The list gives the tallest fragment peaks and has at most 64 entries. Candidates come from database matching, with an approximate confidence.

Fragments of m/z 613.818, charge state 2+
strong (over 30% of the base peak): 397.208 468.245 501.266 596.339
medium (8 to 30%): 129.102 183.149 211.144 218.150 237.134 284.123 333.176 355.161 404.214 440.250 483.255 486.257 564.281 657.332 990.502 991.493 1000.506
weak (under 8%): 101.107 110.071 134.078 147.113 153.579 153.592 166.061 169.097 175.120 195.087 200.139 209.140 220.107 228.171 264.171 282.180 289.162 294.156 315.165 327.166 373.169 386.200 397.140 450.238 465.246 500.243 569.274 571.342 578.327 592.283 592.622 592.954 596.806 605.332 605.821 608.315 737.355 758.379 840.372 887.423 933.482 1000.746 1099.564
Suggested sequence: VHGPVENGVYR
Probability correct: 90%
Calculated mass: 1225.6204 Da | Matched intensity: 11% | Cleavages seen: 6 of 10 | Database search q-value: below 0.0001 | Protein's organism: Akkermansia muciniphila
Interpreted peaks:
ion	m/z
y1+	175.120
y5+	608.315
y6+	737.355
y8+	933.482
y9+	990.502
y10++	564.281
b2+	237.134
b3+	294.156
a2+	209.140
imm. H	110.071

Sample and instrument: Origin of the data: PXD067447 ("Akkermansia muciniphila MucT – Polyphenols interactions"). The sample comes from Akkermansia muciniphila ATCC BAA-835. Recorded for this sample: strain: MucT (ATCC BAA-835); material: cells; medium: basal medium; treatment: vehicle control; time: 21 h. Digestion was done with trypsin. Spectra were acquired by HCD fragmentation; the instrument was Orbitrap Exploris 480.